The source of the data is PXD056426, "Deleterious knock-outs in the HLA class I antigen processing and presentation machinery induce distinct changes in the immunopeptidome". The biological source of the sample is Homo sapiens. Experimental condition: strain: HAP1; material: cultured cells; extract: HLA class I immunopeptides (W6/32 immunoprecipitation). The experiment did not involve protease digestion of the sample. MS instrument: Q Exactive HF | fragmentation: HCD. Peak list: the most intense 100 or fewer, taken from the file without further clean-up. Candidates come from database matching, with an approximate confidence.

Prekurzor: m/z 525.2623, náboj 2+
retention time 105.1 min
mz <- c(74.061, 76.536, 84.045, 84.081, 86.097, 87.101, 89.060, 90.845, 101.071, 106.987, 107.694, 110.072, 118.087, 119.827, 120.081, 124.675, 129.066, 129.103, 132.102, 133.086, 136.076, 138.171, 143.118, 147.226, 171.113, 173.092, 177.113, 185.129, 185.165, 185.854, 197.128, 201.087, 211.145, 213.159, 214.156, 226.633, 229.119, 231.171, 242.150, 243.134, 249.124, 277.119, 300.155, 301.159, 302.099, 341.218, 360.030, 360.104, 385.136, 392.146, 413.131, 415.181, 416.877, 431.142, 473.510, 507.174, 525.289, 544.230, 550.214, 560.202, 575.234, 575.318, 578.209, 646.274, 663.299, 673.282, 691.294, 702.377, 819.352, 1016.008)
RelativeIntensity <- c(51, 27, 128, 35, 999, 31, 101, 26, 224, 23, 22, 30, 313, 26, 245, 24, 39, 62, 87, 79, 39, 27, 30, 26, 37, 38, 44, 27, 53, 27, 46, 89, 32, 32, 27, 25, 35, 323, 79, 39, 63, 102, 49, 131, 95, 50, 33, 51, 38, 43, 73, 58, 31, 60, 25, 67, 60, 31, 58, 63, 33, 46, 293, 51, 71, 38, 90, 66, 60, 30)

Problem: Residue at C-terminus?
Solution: Valine, i.e. V.

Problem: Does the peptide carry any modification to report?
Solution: Nope.

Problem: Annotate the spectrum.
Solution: y1 at 118.087; y2 at 231.171; b2 at 277.119; b3 at 392.146; b4 at 507.174; b5 at 578.209; b6 at 691.294; b7 at 819.352; y2-H2O at 213.159; y3-H2O at 341.218; b5-H2O at 560.202; b6-H2O at 673.282; a2 at 249.124; a5 at 550.214; a6 at 663.299; int. AI at 185.129; int. IQ-CO at 214.156; int. IQ at 242.150; int. DAI at 300.155; int. DDA at 302.099; int. EDD at 360.104; int. DDAI at 415.181; int. EDDA at 431.142; imm E-H2O at 84.045; imm L/I at 86.097; imm Q at 101.071; imm F at 120.081; imm L/I 13C at 87.101

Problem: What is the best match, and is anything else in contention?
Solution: FEDDAIQLV, very high, 99%

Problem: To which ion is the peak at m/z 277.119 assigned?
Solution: The peak at m/z 277.119 is the ion b2, which here means the first 2 residues (FE), charge 1+.

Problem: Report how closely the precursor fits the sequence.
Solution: Since the calculated m/z is 525.2611, the error works out to +2.2 ppm.

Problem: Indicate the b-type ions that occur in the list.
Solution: b2, b3, b4, b5, b6 and b7.